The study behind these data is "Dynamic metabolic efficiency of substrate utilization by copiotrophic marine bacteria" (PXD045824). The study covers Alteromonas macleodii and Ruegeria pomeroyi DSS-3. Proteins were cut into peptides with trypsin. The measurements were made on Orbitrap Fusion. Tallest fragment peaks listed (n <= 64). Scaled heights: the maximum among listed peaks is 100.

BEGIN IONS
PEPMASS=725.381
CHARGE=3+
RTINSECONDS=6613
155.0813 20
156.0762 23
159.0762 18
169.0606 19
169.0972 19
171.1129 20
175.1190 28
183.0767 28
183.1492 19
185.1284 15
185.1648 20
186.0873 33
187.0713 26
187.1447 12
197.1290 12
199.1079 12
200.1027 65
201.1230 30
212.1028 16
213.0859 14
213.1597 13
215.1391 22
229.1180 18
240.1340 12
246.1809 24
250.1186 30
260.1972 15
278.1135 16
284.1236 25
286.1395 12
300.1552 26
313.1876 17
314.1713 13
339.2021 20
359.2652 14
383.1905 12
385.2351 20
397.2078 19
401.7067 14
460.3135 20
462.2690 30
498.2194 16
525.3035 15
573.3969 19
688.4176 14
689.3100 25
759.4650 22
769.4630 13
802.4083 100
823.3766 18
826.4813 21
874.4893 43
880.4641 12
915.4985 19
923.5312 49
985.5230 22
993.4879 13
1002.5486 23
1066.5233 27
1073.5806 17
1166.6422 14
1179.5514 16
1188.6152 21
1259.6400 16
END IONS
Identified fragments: 246.1809 (y2 +VK), 359.2652 (y3 +I), 460.3135 (y4 +T), 573.3969 (y5 +L), 688.4176 (y6 +D), 759.4650 (y7 +A), 874.4893 (y8 +D), 1002.5486 (y9 +Q), 1073.5806 (y10 +A), 1188.6152 (y11 +D), 1259.6400 (y12 +A), 278.1135 (b2 +NY), 802.4083 (b7), 401.7067 (b7(2+)), 915.4985 (b8 +L), 985.5230 (y9-NH3), 250.1186 (a2), 284.1236 (internal PAD), 300.1552 (internal ADL), 397.2078 (internal PADL)
Call: NYKPADLLADAQDADLTIVK, 0.99
Intensity explained: 36% | Backbone bonds with an ion: 13 of 19 | Taxon: Ruegeria pomeroyi | Precursor neutral mass: 2173.121 Da